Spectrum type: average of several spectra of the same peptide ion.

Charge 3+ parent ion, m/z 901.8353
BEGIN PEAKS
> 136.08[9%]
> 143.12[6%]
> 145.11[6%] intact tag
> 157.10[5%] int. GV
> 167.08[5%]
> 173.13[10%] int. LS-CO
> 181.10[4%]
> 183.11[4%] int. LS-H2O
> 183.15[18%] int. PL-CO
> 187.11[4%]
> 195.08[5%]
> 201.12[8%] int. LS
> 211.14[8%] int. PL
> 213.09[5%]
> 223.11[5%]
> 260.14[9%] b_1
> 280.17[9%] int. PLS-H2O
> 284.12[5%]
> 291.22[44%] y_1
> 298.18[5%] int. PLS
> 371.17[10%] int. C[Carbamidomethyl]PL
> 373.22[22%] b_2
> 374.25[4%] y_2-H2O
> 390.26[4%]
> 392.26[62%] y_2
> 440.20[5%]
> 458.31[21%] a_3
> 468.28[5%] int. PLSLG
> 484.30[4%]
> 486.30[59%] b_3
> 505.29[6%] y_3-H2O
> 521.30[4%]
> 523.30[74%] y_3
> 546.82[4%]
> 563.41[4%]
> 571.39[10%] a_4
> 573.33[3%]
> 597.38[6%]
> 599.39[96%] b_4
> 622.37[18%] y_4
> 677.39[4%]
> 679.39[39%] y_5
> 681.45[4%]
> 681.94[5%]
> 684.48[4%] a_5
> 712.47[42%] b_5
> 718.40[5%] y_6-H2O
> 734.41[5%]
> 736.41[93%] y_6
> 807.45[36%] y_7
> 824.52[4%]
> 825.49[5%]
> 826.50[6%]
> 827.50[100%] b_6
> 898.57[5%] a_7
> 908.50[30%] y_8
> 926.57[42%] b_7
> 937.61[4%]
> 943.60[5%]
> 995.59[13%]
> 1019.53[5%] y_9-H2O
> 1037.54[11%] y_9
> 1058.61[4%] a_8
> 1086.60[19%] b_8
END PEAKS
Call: [iTRAQ4plex]-DLLLLDVC[Carbamidomethyl]PLSLGLETAGGVMTK[iTRAQ4plex]
How sure: 99%
Modified residues: an iTRAQ 4-plex tag on the N-terminus, carbamidomethylation on C8 and an iTRAQ 4-plex tag on K23 | Chemical formula: C114[13C]6H207N27[15N]2O36S2

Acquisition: The material is from Plasmodium falciparum. The technique used to fragment the peptides was HCD.